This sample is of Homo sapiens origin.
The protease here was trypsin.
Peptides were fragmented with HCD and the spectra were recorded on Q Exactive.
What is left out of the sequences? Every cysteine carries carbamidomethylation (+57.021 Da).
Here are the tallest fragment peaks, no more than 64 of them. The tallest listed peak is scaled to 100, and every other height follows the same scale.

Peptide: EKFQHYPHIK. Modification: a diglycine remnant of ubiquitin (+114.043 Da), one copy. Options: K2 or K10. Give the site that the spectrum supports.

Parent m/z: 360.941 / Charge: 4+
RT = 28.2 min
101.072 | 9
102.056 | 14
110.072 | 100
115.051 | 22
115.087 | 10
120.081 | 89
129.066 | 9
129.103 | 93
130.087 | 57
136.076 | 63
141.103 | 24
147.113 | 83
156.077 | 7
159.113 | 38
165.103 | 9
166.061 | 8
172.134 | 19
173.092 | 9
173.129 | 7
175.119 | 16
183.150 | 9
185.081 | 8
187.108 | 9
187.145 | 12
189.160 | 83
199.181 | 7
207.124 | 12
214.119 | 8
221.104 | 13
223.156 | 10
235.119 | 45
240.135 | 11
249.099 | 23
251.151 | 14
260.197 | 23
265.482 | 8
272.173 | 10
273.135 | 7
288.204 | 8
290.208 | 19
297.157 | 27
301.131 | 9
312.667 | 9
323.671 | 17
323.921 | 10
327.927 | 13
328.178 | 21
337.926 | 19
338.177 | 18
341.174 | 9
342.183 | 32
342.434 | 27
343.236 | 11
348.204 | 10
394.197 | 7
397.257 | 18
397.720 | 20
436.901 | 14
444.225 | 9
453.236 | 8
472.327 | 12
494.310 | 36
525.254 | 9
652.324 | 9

When tested against y1+ at 147.113, y2+ at 260.197 and y4+ at 494.310, the placement at K2 holds and the placement at K10 does not. The modification is placed on K2, which gives EK[+114.0429]FQHYPHIK.

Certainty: 99%
Assignments: 101.07 [imm. Q], 102.06 [a1+], 110.07 [imm. H], 120.08 [imm. F], 129.10 [y1-H2O+], 130.09 [y1-NH3+], 136.08 [imm. Y], 147.11 [y1+], 260.20 [y2+], 265.48 [y6+++], 348.20 [internal PHI], 397.26 [y3+], 397.72 [y6++], 453.24 [y7-NH3++], 494.31 [y4+]